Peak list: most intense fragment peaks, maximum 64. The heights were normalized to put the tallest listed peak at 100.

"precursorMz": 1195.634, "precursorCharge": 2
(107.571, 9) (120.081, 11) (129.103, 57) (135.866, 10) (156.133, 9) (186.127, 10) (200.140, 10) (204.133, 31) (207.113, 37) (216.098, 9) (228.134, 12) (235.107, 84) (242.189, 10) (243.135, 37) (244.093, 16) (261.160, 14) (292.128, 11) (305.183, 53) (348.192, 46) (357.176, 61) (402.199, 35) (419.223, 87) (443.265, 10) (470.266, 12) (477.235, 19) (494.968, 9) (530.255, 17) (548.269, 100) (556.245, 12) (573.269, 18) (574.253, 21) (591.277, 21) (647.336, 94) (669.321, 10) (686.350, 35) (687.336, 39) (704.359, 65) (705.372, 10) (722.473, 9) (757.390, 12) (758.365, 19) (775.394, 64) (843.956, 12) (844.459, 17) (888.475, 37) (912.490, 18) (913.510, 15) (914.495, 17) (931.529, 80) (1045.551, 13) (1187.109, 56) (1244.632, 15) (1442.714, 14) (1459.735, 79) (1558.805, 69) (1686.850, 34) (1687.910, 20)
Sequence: SFLENLKVNTENLLQVENTGK
Conf.: 99%
Modified residues: none; Calculated mass: 2389.2489 Da; Intensity explained: 88%; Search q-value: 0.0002; Protein: Phenazine biosynthesis-like domain-containing protein (PBLD, P30039); Neutral mass: 2389.253 Da; Order not shown by the fragments: S1-F2, E11-L13, G20-K21
Peaks accounted for:
- 548.27: y5
- 647.34: y6
- 419.22: y4
- 235.11: b2
- 931.53: b8
- 1459.74: y13
- 1558.81: y14
- 704.36: b6
- 775.39: y7
- 357.18: internal LEN
- 129.10: y1-H2O
- 1187.11: prec-NH3++
- 305.18: y3
- 348.19: b3
- 687.34: b6-NH3
- 888.48: y8
- 243.14: internal LE
- 207.11: a2
- 402.20: y4-NH3
- 686.35: b6-H2O
- 204.13: y2
- 574.25: b5-NH3
- 591.28: b5
- 758.37: y7-NH3
- 477.24: b4
- 573.27: b5-H2O
- 914.50: b8-NH3
- 530.26: y5-H2O
- 844.46: y15++ M+1
- 244.09: internal EN
- 1244.63: y11
- 913.51: b8-H2O
- 1442.71: y13-NH3
- 261.16: internal FL
- 1045.55: b9
- 228.13: internal NL
- 843.96: y15++
- 757.39: y7-H2O
- 120.08: imm F
- 200.14: internal NL-CO
- 216.10: internal NT

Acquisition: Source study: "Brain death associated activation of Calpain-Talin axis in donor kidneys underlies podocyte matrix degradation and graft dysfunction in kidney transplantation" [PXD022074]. The sample originates from Homo sapiens. Conditions of this sample: run type: fraction series; material: kidney cortex biopsy, pooled; fraction: gel slice 17. The proteins underwent trypsin digestion. The data come from Q Exactive HF.